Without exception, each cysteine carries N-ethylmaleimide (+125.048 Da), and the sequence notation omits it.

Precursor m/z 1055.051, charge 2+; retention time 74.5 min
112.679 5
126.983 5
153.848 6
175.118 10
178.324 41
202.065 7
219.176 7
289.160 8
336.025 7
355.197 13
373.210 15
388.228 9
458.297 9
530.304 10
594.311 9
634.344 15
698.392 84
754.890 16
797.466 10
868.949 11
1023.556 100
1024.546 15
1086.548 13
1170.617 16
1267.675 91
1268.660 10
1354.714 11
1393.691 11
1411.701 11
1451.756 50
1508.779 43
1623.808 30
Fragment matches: 1023.556 y10 | 1267.675 y12 | 698.392 y7 | 1451.756 y14 | 1508.779 b15 | 1623.808 y16 | 754.890 y15 2+ | 1170.617 y11 | 373.210 b4 | 634.344 y12 2+ | 355.197 b4-H2O | 1086.548 b11 | 1354.714 y13 | 1393.691 b14-H2O | 1411.701 b14 | 868.949 y17 2+ | 530.304 y5 | 175.118 y1 | 797.466 y8 | 388.228 y3 | 289.160 y2
First choice: LSTALDGPSPFPEVPAAAVNR
Confidence: 99%
Runners-up: none close
PTMs: none
Molecular formula: C94H149N25O30
Protein match: Peptide hydrolase (FGENESH: predicted gene_10.253, A0A0K3CM66)
Taxon: Rhodotorula toruloides
Stretches of unproven order: L1-A4, P12-E13

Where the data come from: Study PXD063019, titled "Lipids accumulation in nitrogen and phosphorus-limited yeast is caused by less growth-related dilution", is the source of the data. The study covers Yarrowia lipolytica and Rhodotorula toruloides. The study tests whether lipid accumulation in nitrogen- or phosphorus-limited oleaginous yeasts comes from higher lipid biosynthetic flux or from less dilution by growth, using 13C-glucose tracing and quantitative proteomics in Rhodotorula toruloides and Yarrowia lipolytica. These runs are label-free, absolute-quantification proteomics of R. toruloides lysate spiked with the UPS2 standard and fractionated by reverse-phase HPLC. Experimental condition: strain: IFO0880; material: cells; method: label-free data-dependent acquisition, Orbitrap Fusion Lumos. Proteins were proteolysed with trypsin. How were the ions fragmented? By HCD.